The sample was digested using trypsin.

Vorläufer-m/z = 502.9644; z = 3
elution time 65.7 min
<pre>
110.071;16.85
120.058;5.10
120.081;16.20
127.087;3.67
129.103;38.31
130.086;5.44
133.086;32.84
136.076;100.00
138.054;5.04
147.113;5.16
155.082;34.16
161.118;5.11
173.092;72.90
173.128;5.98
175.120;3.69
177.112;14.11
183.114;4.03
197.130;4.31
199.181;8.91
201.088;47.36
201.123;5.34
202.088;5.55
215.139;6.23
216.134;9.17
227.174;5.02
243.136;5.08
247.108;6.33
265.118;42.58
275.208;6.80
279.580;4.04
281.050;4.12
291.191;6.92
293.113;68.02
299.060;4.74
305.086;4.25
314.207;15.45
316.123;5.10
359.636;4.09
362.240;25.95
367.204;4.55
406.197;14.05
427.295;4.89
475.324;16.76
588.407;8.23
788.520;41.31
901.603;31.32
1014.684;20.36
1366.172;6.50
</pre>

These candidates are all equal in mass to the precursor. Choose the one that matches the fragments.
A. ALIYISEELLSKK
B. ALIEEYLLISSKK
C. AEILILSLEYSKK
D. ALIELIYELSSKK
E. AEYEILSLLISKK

Best fit: E

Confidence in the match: 99%
Annotation: y_1-18 = 129.103 | y_1-17 = 130.086 | immonium Y = 136.076 | y_1 = 147.113 | a_2 = 173.092 | internal-LS-28 = 173.128 | internal-LS-18 = 183.114 | internal-IL-28 = 199.181 | b_2 = 201.088 | internal-LS = 201.123 | internal-SK = 216.134 | internal-IL = 227.174 | internal-EY-28 = 265.118 | y_2 = 275.208 | internal-EY = 293.113 | internal-ILS = 314.207 | y_3 = 362.240 | internal-YEI = 406.197 | y_4 = 475.324 | y_5 = 588.407 | y_7 = 788.520 | y_8 = 901.603 | y_9 = 1014.684